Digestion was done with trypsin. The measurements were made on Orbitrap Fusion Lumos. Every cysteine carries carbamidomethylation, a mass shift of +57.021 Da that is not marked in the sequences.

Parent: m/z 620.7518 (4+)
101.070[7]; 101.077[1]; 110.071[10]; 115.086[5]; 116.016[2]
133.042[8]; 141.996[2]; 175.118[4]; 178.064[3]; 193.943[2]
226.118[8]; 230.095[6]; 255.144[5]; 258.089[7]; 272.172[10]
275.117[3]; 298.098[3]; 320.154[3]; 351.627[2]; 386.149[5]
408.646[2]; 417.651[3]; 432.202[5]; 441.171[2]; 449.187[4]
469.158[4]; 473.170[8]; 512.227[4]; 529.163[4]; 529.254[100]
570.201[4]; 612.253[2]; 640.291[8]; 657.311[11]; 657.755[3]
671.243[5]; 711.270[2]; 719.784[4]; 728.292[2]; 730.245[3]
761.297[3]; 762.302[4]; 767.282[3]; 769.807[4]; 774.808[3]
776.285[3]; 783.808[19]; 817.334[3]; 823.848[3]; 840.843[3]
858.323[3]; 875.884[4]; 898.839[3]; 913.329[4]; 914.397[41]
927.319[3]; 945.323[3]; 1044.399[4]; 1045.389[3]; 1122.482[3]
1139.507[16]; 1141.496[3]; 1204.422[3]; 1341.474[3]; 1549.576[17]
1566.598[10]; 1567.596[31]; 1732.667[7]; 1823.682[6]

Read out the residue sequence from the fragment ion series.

The neutral mass of the precursor (m/z 620.7518, 4+) is 2478.978 Da.

From the C-terminus, the y series, with water plus one proton (19.018) as its origin:
y1 175.118: +156.100 = R
y2 272.172: +97.054 = P
y3 432.202: +160.030 = C(+57.02)
y4 529.254: +97.052 = P
y5 657.311: +128.057 = Q
y6 817.334: +160.023 = C(+57.02)
y7 914.397: +97.063 = P
y9 1139.507: +225.110 = a gap (could be P + Q, in either order)
Subtract the last y ion from the whole peptide (MH+): 1340.48 = a gap, left open

Take a proton (1.007) as the start and read the b series from the N-terminus:
b 469.158: +468.151 = a gap, left open
b 570.201: +101.043 = T
b 730.245: +160.044 = C(+57.02)
b 945.323: +215.078 = a gap (could be N + T, or Q + S, in either order)
b 1044.399: +99.076 = V
b 1204.422: +160.023 = C(+57.02)
b 1341.474: +137.052 = H
b 1566.598: +225.124 = a gap (could be P + Q, in either order)
b 1823.682: +257.084 = a gap (could be C(+57.02) + P, or E + Q, in either order)

Partial sequence: [gap 468.151]TC[gap 215.078]VCH[gap 225.124]PCQPCPR.

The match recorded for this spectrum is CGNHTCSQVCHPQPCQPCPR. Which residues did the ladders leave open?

468.151 = C(+57.02)GNH (calculated 468.154)
215.078 = SQ (calculated 215.091)
225.124 = PQ (calculated 225.111)
Total: 2478.982 Da calculated, 2478.978 Da from the precursor.

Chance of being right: 0.99
Annotated peaks:
| m/z | ion |
|---|---|
| 529.25 | y4 |
| 914.40 | y7 |
| 783.81 | b13(2+) |
| 1549.58 | b13-NH3 |
| 1139.51 | y9 |
| 657.31 | y5 |
| 110.07 | imm. H |
| 1566.60 | b13 |
| 272.17 | y2 |
| 226.12 | internal PQ |
| 640.29 | y5-NH3 |
| 133.04 | a1 |
| 473.17 | b8(2+) |
| 258.09 | internal PC |
| 101.07 | imm. Q |
| 1823.68 | b15 |
| 230.10 | internal PC-CO |
| 386.15 | internal QPC |
| 671.24 | b11(2+) |
| 255.14 | y2-NH3 |
| 432.20 | y3 |
| 875.88 | y14(2+) |
| 1044.40 | b9 |
| 469.16 | b4 |
| 719.78 | b12(2+) |
| 449.19 | y7-NH3(2+) |
| 570.20 | b5 |
| 512.23 | y4-NH3 |
| 175.12 | y1 |
| 1204.42 | b10 |
| 298.10 | internal CH |
| 1122.48 | y9-NH3 |
| 817.33 | y6 |
| 730.25 | b6 |
| 927.32 | b8-H2O |
| 823.85 | y13-NH3(2+) |
| 945.32 | b8 |
| 774.81 | b13-H2O(2+) |
| 1341.47 | b11 |
| 711.27 | b12-NH3(2+) |